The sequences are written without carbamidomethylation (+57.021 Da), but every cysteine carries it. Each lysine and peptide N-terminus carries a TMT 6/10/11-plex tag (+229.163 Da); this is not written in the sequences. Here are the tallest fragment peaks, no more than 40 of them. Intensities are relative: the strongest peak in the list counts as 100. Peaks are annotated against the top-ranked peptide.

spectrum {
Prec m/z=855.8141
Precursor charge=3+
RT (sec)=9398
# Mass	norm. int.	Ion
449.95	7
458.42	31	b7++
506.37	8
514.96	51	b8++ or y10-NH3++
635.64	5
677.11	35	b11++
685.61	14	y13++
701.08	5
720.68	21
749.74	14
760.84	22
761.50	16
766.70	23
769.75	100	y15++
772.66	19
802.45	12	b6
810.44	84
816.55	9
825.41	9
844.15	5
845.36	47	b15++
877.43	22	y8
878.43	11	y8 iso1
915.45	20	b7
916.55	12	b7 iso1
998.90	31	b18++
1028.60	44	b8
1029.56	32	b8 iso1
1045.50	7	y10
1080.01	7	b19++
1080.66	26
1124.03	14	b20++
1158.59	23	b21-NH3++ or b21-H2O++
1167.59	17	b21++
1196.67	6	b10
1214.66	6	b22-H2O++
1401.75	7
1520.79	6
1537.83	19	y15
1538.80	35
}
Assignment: VSSQGNLIPARPAPAPPLYSSLT (99%)
Modified residues: only the fixed ones | Share of listed intensity explained: 64% | Cleavages seen: 11 of 22 | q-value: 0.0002 | From protein: Disintegrin and metalloproteinase domain-containing protein 9 (ADAM9, Q13443) | Position in protein: 797-819 | Taxon: Homo sapiens | Precursor neutral mass: 2564.420 Da | Stretches of unproven order: V1-N6, P9-A10, P12-A13, P14-A15, P16-L18, L22-T23

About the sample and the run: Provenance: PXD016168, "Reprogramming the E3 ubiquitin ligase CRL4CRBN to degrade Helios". Organism of origin: Homo sapiens. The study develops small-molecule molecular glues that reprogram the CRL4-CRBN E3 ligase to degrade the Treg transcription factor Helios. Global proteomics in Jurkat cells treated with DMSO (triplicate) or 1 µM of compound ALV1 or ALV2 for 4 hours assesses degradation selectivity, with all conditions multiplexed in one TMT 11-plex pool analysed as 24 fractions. Experimental condition: run type: fraction series; strain: Jurkat; material: cells; health: T-cell acute lymphoblastic leukemia cell line; time: 4 hours; tmt channels: vehicle (DMSO) x3, ALV1 1 µM, ALV2 1 µM; fraction: 1. The protein sample was treated with trypsin for digestion. How were the spectra acquired? On Orbitrap Fusion Lumos, using CID. The fragment scans are low resolution (about ±0.5 m/z).